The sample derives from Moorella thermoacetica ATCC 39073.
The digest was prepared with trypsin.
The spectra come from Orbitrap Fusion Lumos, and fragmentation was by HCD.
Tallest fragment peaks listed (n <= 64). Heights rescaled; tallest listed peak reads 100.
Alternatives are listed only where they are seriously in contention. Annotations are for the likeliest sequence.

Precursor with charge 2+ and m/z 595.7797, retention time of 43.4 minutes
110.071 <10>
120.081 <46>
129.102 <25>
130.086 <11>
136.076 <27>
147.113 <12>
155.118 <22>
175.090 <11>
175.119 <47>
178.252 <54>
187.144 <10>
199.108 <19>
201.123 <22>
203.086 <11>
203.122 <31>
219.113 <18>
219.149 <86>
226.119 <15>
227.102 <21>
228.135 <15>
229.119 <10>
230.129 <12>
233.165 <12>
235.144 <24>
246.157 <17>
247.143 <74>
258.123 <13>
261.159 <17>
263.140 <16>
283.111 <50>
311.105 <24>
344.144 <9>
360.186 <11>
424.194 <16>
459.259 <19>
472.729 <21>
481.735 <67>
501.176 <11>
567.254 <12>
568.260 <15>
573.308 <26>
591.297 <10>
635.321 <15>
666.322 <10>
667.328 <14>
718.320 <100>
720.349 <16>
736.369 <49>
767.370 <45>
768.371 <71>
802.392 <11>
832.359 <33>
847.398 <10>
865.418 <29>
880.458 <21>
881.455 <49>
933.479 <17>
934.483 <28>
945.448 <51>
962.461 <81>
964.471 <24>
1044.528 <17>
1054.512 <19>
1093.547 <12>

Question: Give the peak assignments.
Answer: 175.119: y1 | 567.254: y4 | 666.322: y5 | 767.370: y6 | 880.458: y7 | 311.105: b2 | 424.194: b3 | 720.349: b6-H2O | 283.111: a2 | 136.076: immonium Y

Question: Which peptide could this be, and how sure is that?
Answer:
#1 M(ox)YITVNYDR (confidence 0.99)